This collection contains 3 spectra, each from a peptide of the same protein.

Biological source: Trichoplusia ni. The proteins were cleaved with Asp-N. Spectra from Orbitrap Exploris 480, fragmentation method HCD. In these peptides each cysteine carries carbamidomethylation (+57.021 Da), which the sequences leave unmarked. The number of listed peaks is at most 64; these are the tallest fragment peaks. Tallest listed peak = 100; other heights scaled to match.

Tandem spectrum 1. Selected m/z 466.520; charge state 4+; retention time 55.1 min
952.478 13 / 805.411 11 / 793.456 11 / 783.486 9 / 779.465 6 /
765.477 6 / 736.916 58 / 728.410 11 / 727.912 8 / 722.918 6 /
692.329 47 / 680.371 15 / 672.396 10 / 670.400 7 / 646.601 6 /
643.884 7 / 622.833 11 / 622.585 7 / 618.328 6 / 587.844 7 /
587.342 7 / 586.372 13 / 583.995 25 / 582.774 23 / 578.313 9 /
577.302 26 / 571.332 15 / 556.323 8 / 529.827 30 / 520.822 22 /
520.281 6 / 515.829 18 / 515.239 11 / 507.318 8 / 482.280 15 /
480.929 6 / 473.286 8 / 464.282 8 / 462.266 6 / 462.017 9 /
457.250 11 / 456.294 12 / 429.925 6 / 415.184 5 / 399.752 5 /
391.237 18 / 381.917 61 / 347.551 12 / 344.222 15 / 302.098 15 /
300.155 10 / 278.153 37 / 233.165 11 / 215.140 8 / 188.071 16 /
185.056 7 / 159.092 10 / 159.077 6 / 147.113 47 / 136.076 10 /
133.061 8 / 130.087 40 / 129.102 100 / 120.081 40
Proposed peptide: IGRQTKVKFIDGEIMK
Certainty: secure
Ions assigned: 147.113 [y1], 278.153 [y2], 391.237 [y3], 520.281 [y4], 577.302 [y5], 692.329 [y6], 805.411 [y7], 952.478 [y8], 583.995 [y15 3+], 556.323 [b5], 783.486 [b7], 456.294 [b8 2+], 529.827 [b9 2+], 586.372 [b10 2+], 643.884 [b11 2+], 672.396 [b12 2+], 736.916 [b13 2+], 793.456 [b14 2+], 129.102 [y1-H2O], 130.087 [y1-NH3], 765.477 [b7-H2O], 520.822 [b9-H2O 2+], 727.912 [b13-H2O 2+], 462.017 [precursor-H2O 4+], 462.266 [precursor-NH3 4+], 300.155 [GEI internal], 302.098 [DGE internal], 415.184 [IDGE internal], 120.081 [imm F], 728.410 [b13-H2O 2+ 13C]

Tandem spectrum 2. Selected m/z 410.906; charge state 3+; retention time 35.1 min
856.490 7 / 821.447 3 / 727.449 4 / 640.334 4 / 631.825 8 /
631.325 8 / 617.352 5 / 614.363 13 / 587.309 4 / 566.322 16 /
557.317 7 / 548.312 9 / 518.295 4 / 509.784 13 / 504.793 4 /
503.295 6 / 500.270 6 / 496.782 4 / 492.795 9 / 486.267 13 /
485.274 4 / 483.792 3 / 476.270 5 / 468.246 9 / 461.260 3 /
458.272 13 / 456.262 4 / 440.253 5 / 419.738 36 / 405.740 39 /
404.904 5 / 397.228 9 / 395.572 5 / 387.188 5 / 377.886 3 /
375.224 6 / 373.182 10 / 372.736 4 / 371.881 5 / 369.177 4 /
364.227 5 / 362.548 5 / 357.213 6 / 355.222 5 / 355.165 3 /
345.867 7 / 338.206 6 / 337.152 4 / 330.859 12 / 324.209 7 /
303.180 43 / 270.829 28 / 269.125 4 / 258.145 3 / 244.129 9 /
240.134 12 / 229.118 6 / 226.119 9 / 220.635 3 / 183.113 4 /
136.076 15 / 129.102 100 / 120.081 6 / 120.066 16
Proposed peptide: ERSIKLEKEV
Certainty: secure
Ions assigned: 375.224 [y3], 617.352 [y5], 373.182 [b3], 486.267 [b4], 614.363 [b5], 727.449 [b6], 364.227 [b6 2+], 856.490 [b7], 492.795 [b8 2+], 557.317 [b9 2+], 229.118 [y2-H2O], 357.213 [y3-H2O], 269.125 [b2-NH3], 355.222 [b6-H2O 2+], 483.792 [b8-H2O 2+], 548.312 [b9-H2O 2+], 458.272 [a4], 404.904 [precursor-H2O 3+], 369.177 [EKE-H2O internal], 387.188 [EKE internal], 500.270 [LEKE internal]

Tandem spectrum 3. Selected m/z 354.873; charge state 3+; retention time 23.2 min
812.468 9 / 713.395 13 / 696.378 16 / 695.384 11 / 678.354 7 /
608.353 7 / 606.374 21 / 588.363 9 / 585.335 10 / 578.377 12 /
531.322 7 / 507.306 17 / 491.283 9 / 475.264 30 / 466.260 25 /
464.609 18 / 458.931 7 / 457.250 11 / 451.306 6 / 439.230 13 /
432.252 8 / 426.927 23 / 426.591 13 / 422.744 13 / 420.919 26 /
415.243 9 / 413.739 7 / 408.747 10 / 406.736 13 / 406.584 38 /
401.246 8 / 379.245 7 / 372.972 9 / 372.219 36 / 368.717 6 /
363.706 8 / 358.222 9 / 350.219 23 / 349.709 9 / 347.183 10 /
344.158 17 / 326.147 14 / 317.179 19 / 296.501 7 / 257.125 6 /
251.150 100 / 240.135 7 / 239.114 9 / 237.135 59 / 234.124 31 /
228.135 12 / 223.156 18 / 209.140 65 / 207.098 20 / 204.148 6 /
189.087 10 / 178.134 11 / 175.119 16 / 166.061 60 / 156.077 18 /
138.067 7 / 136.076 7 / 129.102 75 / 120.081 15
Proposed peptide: IHVQKLHTS
Certainty: secure
Ions assigned: 207.098 [y2], 344.158 [y3], 585.335 [y5], 713.395 [y6], 812.468 [y7], 406.736 [y7 2+], 475.264 [y8 2+], 317.179 [y8 3+], 251.150 [b2], 350.219 [b3], 606.374 [b5], 189.087 [y2-H2O], 326.147 [y3-H2O], 439.230 [y4-H2O], 695.384 [y6-H2O], 466.260 [y8-H2O 2+], 588.363 [b5-H2O], 223.156 [a2], 578.377 [a5], 379.245 [KLH internal], 507.306 [QKLH internal]

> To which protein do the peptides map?
Transcriptional repressor CTCFL-like (LOC113503682, A0A7E5WLA4).

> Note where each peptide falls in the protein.
IHVQKLHTS (371-379), IGRQTKVKFIDGEIMK (513-528), ERSIKLEKEV (624-633).

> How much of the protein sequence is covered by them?
Coverage by residue: 35 of 687 (5%).